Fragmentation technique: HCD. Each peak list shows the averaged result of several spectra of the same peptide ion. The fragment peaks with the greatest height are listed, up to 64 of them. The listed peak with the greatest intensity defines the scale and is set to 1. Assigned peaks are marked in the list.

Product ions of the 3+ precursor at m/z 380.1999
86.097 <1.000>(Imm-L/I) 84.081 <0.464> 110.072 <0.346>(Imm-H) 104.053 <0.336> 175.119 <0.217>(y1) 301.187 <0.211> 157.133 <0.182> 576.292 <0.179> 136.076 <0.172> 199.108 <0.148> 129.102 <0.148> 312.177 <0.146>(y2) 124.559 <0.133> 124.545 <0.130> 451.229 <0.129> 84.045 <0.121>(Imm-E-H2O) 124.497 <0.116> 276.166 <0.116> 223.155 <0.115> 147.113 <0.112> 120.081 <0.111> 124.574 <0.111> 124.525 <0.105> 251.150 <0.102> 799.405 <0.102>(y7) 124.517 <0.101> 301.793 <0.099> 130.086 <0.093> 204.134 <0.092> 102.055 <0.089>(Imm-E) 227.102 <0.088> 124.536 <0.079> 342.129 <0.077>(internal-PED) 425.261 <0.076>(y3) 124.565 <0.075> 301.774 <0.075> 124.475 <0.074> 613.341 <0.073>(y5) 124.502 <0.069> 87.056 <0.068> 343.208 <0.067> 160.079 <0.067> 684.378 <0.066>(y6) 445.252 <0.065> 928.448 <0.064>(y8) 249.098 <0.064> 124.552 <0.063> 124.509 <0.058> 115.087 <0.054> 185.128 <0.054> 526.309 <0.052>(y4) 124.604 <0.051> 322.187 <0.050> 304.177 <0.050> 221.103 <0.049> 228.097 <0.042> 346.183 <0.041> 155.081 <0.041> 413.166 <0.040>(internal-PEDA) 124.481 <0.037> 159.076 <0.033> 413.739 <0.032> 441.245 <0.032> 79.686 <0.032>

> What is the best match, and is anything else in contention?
{"IPEDASTLHR": 0.99}

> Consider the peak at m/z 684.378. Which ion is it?
The annotation at m/z 684.378 is y6, which stands for the last 6 residues (ASTLHR), charge 1+.

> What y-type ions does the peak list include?
y1, y2, y3, y4, y5, y6, y7 and y8.

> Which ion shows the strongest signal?
m/z 86.097 is due to Imm-L/I, that is, the immonium ion of leucine or isoleucine.